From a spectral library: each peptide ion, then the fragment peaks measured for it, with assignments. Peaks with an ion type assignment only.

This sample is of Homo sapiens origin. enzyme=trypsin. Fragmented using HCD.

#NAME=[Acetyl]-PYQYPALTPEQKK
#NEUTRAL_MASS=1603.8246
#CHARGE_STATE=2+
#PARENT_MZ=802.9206
"mz","Relative","Annotation"
"101.071","4.2","imm Q"
"112.076","46.6","a1"
"129.102","7.4","y1-H2O"
"136.076","3.4","imm Y"
"147.113","3.1","y1"
"233.127","2.1","int(YP-CO)"
"261.125","3.2","int(YP)"
"264.134","3.1","int(YQ-CO)"
"275.139","21.2","a2"
"275.208","5.2","y2"
"285.124","11.9","b2-H2O"
"292.130","6.0","int(YQ)"
"303.134","26.8","b2"
"383.231","4.7","int(PALT)"
"389.185","3.8","int(QYP)"
"403.199","8.0","a3"
"413.186","7.0","b3-H2O"
"431.192","75.0","b3"
"594.252","12.8","b4"
"629.362","26.7","y5"
"730.406","8.7","y6"
"793.918","10.5","p-H2O 2+"
"1011.583","100.0","y9"
"1174.647","29.0","y10"
"1302.705","13.2","y11"
END
Posterior probability: 0.99

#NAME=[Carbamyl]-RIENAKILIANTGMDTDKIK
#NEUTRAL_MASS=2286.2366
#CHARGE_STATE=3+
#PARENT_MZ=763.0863
"mz","Relative","Annotation"
"129.102","41.2","y1-H2O"
"130.086","7.1","y1-NH3"
"147.112","16.6","y1"
"199.180","14.9","int(IL-CO)"
"216.097","7.2","int(NT)"
"227.175","11.1","int(IL)"
"244.128","7.0","int(DK)"
"260.196","15.8","y2"
"369.697","11.0","b6-NH3 2+"
"378.210","50.7","b6 2+"
"388.290","16.1","y3"
"426.239","11.0","b7-NH3 2+"
"434.751","24.1","b7 2+"
"482.780","7.4","b8-NH3 2+"
"491.293","16.6","b8 2+"
"504.751","6.7","y9 2+"
"597.293","8.6","y11 2+"
"604.364","18.9","y5"
"719.392","14.8","y6"
"738.387","21.2","b6-NH3"
"755.413","82.2","b6"
"840.502","27.5","a7"
"850.434","8.7","y7"
"851.472","24.2","b7-NH3"
"868.497","100.0","b7"
"907.452","41.9","y8"
"953.586","12.5","a8"
"964.553","17.3","b8-NH3"
"981.580","80.7","b8"
"1008.499","31.7","y9"
"1066.666","9.3","a9"
"1094.661","14.9","b9"
"1104.526","8.3","y10-H2O"
"1105.517","13.1","y10-NH3"
"1122.541","32.3","y10"
"1165.701","10.1","b10"
"1175.573","10.2","y11-H2O"
"1176.557","20.1","y11-NH3"
"1193.580","60.1","y11"
"1289.631","6.3","y12-NH3"
"1306.662","29.5","y12"
"1419.741","10.0","y13"
END
Posterior probability: 0.95

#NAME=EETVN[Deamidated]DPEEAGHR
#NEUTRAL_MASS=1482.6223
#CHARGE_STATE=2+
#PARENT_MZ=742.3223
"mz","Relative","Annotation"
"102.056","4.6","a1"
"173.128","9.7","int(TV-CO)"
"175.119","9.0","y1"
"201.123","10.5","int(TV)"
"213.087","4.2","int(DP)"
"231.097","9.8","a2"
"241.082","4.7","b2-H2O"
"259.093","17.1","b2"
"342.128","26.5","b3-H2O"
"360.138","18.2","b3"
"369.201","3.8","y3"
"398.190","8.9","y7 2+"
"440.240","6.9","y4"
"441.196","15.7","b4-H2O"
"513.214","10.8","y9 2+"
"562.752","6.4","y10 2+"
"613.273","14.9","y11 2+"
"733.313","29.9","p-H2O 2+"
"795.375","100.0","y7"
"910.400","23.0","y8"
"1025.427","66.4","y9"
"1124.495","12.5","y10"
END
Posterior probability: 0.99